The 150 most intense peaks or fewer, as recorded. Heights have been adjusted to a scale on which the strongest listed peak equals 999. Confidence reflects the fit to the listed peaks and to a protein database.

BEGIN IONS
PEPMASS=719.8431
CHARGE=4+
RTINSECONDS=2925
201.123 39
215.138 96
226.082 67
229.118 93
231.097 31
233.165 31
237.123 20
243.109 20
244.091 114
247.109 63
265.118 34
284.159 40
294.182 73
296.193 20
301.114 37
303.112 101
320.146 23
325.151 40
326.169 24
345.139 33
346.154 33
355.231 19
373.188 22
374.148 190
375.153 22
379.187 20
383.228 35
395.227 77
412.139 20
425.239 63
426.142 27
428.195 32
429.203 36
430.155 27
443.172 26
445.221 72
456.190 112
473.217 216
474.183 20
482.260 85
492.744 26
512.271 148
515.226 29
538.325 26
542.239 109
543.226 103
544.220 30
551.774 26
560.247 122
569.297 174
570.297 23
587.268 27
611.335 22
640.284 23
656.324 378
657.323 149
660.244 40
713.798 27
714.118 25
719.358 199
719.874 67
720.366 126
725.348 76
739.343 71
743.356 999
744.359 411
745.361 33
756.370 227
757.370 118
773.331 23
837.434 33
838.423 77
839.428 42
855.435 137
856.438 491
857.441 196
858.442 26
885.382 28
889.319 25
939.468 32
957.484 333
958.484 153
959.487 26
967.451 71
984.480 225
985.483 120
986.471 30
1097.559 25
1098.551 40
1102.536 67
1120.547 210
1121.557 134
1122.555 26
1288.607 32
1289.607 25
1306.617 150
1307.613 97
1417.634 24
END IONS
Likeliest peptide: MGNAVSPVVELTENEGEYTLSSSSTFK, 99%
Mods: none
Elemental formula: C123H194N30O47S
Calculated mass: 2875.3433 Da
From protein: Fatty acid-binding protein, muscle (NEZAVI_LOCUS14214, A0A9P0MWI2)
Protein positions: 35-61
Protein's organism: Nezara viridula
Precursor neutral mass: 2875.343 Da
Order not shown by the fragments: M1-N3, P7-V8, T12-E15, G16-E17, F26-K27
Assigned peaks:
201.123,internal LS
215.138,internal LT
226.082,internal EN-H2O
229.118,internal VE
231.097,internal TE
237.123,internal YT-CO
243.109,internal GNA
244.091,internal EN
247.109,internal YT-H2O
265.118,internal YT
284.159,internal VSP
294.182,y2
296.193,internal PVV
301.114,internal NEG
303.112,b3
345.139,internal TEN
346.154,a4
374.148,b4
375.153,b4 iso1
383.228,internal VSPV
395.227,y3
425.239,internal PVVE
430.155,internal ENEG
445.221,a5
456.190,b5-NH3
473.217,b5
474.183,internal TENE
482.260,y4
538.325,internal PVVEL
542.239,b6-H2O
543.226,b6-NH3
551.774,y10-H2O^2
560.247,b6
569.297,y5
570.297,y5 iso1
656.324,y6
657.323,y6 iso1
725.348,y7-H2O
739.343,b8-NH3
743.356,y7
744.359,y7 iso1
745.361,y7 iso2
756.370,b8
757.370,b8 iso1
837.434,b9-H2O
855.435,b9
856.438,y8
857.441,y8 iso1
858.442,y8 iso2
939.468,y9-H2O
957.484,y9
958.484,y9 iso1
959.487,y9 iso2
967.451,b10-NH3
984.480,b10
985.483,b10 iso1
1097.559,b11
1102.536,y10-H2O
1120.547,y10
1121.557,y10 iso1
1122.555,y10 iso2
1288.607,y12-H2O
1289.607,y12-H2O iso1
1306.617,y12
1307.613,y12 iso1
1417.634,y13-H2O

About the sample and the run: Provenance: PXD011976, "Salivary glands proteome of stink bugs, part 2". Origin (species): Nezara viridula. Conditions of this sample: material: salivary glands; sex and stage: mature female; extract: soluble protein extract, trypsin digest. The proteins were cleaved with trypsin. The mass spectrometer was Q Exactive Plus.